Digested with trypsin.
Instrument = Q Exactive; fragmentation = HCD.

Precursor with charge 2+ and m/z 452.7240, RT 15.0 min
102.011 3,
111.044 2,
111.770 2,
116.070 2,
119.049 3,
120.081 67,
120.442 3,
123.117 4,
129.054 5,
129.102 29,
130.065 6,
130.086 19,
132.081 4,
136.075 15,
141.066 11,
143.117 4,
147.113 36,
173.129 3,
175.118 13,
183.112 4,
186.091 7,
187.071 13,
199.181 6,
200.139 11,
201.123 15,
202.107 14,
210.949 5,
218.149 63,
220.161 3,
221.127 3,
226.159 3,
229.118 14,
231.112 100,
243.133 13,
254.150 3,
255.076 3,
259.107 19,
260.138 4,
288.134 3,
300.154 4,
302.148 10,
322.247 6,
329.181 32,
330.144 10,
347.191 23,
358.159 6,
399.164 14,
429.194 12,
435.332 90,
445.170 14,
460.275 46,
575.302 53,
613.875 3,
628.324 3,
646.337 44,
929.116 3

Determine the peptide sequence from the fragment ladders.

Precursor (2+) at m/z 452.7240: neutral mass 903.433 Da.

y series, read from the C-terminus, beginning at water plus a proton (19.018):
y1 147.113: +128.095 = K
y2 218.149: +71.036 = A
y3 347.191: +129.042 = E
y4 460.275: +113.084 = L/I
y5 575.302: +115.027 = D
y6 646.337: +71.035 = A
The last y ion falls 258.10 short of MH+, which corresponds to perhaps E + E

Reading from the N-terminal end, the b series starts at a proton (1.007):
b2 259.107: +258.100 = perhaps E + E
b3 330.144: +71.037 = A
b4 445.170: +115.026 = D

So far the sequence reads [gap 258.100]ADLEAK, with masses in place of the unread parts. L stands for leucine or isoleucine, which have the same mass.

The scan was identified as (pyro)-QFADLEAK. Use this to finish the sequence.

258.100: (pyro)-QF, 258.100 by calculation
Peptide mass: 903.434 Da (calculated).

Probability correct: 99%
Explained peaks:
ion	m/z
imm F	120.081
y1-H2O	129.102
y1-NH3	130.086
y1	147.113
int. AD	187.071
y2-H2O	200.139
y2-NH3	201.123
y2	218.149
int. DL	229.118
a2	231.112
int. LE	243.133
b2	259.107
int. ADL	300.154
a3	302.148
y3-H2O	329.181
b3	330.144
y3	347.191
int. DLE	358.159
int. ADLE	429.194
b4	445.170
y4	460.275
y5	575.302
y6-H2O	628.324
y6	646.337